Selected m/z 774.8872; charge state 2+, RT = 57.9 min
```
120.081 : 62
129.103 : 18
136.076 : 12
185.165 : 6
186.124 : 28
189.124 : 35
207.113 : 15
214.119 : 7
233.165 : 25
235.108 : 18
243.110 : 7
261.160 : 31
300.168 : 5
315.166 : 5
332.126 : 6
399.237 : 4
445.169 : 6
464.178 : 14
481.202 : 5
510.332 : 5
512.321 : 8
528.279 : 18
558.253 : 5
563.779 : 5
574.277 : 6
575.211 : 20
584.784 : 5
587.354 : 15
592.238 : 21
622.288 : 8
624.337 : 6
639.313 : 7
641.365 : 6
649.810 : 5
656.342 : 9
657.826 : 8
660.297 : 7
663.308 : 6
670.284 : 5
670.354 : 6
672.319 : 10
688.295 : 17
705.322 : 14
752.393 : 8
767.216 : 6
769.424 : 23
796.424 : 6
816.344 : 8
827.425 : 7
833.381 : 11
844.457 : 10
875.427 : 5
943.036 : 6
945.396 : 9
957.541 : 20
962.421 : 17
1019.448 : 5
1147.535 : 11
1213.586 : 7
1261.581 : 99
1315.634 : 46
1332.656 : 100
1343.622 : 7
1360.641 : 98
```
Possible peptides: {"FSDNQLQEGKNVIG": 0.99}
Modifications: none | Theoretical neutral mass: 1547.7580 Da | Backbone bonds with an ion: 10 of 13 | Precursor neutral mass: 1547.760 Da | Order taken from the database: F1-S2, D3-N4, I13-G14
Marked peaks:
120.081 imm(F)
186.124 internal-GK
189.124 y2
207.113 a2
214.119 internal-NV
235.108 b2
243.110 internal-NQ
300.168 internal-GKN
315.166 internal-EGK
332.126 b3-H2O
399.237 internal-GKNV
445.169 internal-SDNQ
464.178 b4
574.277 b10++
575.211 b5-NH3
587.354 y6
592.238 b5
622.288 b11-H2O++
672.319 b12-NH3++
688.295 b6-NH3
705.322 b6
816.344 b7-NH3
827.425 y8-NH3
833.381 b7
844.457 y8
945.396 b8-NH3
957.541 y9
962.421 b8
1019.448 b9
1147.535 b10
1261.581 b11
1332.656 a12
1343.622 b12-NH3
1360.641 b12

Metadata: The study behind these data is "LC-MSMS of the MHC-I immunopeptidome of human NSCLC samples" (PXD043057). The sample derives from Homo sapiens. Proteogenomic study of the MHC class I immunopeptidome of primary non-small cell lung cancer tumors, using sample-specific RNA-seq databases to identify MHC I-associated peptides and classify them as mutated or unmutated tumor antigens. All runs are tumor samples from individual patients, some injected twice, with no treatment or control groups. Sample conditions: material: lung tumor tissue; clinical group: non-small cell lung carcinoma; extract: MHC class I immunoprecipitation (W6/32), eluted peptides. A protease was not used on the sample before the peptides were measured. Data acquired on orbitrap.